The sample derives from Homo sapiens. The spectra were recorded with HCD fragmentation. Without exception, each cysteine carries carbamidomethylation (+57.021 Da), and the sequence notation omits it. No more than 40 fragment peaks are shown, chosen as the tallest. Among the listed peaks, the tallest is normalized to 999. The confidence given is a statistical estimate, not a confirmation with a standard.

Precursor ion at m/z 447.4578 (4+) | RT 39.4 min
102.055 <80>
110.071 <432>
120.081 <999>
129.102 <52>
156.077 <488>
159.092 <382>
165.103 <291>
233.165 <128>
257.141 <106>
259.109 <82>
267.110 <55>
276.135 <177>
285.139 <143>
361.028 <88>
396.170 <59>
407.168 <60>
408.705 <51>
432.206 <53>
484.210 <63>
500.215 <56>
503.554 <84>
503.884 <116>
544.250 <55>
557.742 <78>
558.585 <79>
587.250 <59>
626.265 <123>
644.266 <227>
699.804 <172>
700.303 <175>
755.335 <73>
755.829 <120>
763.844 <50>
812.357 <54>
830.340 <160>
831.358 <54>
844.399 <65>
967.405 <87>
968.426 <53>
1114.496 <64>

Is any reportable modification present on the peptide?
Negative.

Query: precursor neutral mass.
1785.802 Da; that is (m/z − 1.00728) times 4.

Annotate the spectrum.
  102.06 imm. E
  110.07 imm. H
  120.08 imm. F
  156.08 y1
  159.09 imm. W
  233.17 a2
  257.14 internal FH-CO
  267.11 y2-H2O
  276.14 internal FQ
  285.14 internal FH
  407.17 y7-NH3++
  432.21 internal FHF
  484.21 y8++
  500.22 y4
  557.74 y9++
  558.59 y13+++
  587.25 y5
  626.27 y10++
  644.27 y6
  699.80 y11++
  700.30 y11++ iso1
  755.34 y12-NH3++
  763.84 y12++
  830.34 y7
  967.41 y8
  1114.50 y9

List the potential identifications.
LFQFHFHWGSTNEH (99%)

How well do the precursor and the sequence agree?
Calculated m/z 447.4576 implies an error of +0.5 ppm.

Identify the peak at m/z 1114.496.
m/z 1114.496 is due to y9, that is, the last 9 residues (FHWGSTNEH), charge 1+.